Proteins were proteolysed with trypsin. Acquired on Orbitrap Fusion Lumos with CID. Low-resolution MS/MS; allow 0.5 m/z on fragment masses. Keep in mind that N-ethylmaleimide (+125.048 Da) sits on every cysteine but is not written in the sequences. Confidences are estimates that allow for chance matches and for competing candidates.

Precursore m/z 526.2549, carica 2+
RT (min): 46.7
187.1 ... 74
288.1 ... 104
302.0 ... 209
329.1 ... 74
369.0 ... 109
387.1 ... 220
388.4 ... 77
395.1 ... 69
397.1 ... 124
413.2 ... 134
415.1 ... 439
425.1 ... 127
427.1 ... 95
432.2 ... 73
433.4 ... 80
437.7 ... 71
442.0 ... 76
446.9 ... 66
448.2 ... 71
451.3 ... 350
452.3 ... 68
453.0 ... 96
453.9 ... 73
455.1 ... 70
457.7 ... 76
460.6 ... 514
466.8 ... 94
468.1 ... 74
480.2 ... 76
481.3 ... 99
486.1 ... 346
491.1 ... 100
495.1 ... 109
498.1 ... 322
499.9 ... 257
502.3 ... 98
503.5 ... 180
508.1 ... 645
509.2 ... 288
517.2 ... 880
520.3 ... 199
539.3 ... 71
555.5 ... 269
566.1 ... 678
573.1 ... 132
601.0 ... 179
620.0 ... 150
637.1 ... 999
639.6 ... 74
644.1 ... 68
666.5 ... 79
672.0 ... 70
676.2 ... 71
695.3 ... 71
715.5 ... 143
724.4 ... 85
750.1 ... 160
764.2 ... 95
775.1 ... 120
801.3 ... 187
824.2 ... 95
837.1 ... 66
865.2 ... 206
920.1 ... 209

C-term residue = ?
L/I, that is, leucine or isoleucine.

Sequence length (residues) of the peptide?
9 residues.

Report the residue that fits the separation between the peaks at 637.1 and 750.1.
They sit 113.0 apart, and that matches leucine or isoleucine (L/I) (residue mass 113.1).

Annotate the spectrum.
m/z 637.1: y5
m/z 517.2: precursor-18(2+)
m/z 566.1: y4
m/z 460.6: b8(2+)
m/z 415.1: b4
m/z 451.3: y3
m/z 486.1: b5
m/z 302.0: b3
m/z 920.1: b8
m/z 865.2: y7
m/z 601.0: b6
m/z 750.1: y6
m/z 397.1: b4-18
m/z 288.1: y2
m/z 764.2: b7
m/z 468.1: b5-18
m/z 187.1: b2
m/z 452.3: y3 M+1

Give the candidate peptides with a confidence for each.
ADDLADYRL
Conf.: high, 99%

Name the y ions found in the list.
y2, y3, y4, y5, y6 and y7.